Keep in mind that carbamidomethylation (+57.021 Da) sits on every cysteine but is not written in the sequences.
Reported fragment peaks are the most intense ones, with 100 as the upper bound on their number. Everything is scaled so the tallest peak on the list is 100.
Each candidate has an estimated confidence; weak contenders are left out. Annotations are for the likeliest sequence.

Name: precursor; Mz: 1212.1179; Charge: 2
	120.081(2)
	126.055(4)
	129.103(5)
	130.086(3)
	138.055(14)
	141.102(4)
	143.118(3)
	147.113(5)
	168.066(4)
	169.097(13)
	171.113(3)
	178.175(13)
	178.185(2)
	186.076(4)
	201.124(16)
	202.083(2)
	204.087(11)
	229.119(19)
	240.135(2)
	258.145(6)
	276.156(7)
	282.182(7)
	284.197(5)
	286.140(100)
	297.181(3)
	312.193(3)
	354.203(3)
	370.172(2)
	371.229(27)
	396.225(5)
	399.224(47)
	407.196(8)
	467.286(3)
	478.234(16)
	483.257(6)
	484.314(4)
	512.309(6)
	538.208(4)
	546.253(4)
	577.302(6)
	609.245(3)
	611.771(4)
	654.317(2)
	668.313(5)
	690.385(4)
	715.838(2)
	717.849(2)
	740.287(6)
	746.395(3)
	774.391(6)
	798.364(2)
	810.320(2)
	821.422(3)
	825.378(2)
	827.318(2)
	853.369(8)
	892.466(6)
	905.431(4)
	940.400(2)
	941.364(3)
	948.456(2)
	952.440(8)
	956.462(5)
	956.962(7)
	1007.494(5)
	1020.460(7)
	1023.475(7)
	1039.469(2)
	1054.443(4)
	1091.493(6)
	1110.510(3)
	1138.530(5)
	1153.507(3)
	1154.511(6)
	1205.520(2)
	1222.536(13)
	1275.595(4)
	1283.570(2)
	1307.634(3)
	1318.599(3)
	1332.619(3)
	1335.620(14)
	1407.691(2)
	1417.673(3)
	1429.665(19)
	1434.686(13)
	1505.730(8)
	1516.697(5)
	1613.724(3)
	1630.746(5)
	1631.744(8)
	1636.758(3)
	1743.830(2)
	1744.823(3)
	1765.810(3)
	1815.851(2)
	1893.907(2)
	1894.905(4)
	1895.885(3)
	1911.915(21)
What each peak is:
y1+ +K	147.113
y2+ +E	276.156
y3+ +M	407.196
y4+ +A	478.234
y5+ +V	577.302
y6+ +L	690.385
y7+ +M	821.422
y8+ +A	892.466
y9+ +D	1007.494
y10+ +M	1138.530
y11+ +H	1275.595
y12+ +G	1332.619
y13+ +P	1429.665
y14+ +S	1516.697
y15+ +N	1630.746
y16+ +I	1743.830
y18+ +PA	1911.915
y18++	956.462
b2+ +DI	229.119
b3+ +G	286.140
b4+ +L	399.224
b5+ +I	512.309
y1-H2O+	129.103
y1-NH3+	130.086
y15-NH3+	1613.724
y18-H2O+	1893.907
y18-NH3+	1894.905
a2+	201.124
a3+	258.145
a4+	371.229
a5+	484.314
PA-CO internal	141.102
IG-CO internal	143.118
PA internal	169.097
IG internal	171.113
NS internal	202.083
IPA internal	282.182
IGL internal	284.197
PAIN internal	396.225
PAINS internal	483.257
PGHMD internal	538.208
PGHMDA internal	609.245
y18++ iso1	956.962
y15+ iso1	1631.744
y16+ iso1	1744.823
Putative IDs:
1. DIGLIPAINSPGHMDAMLVAMEK, probability 99%
Mods: none; Theoretical neutral mass: 2422.2059 Da; Precursor error: +6.3 ppm; Intensity explained: 64%; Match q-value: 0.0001; Precursor neutral mass: 2422.221 Da; Order not shown by the fragments: D1-I2, P6-A7

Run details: Proteins were cut into peptides with trypsin. Acquisition details: instrument Orbitrap Fusion Lumos, fragmentation HCD.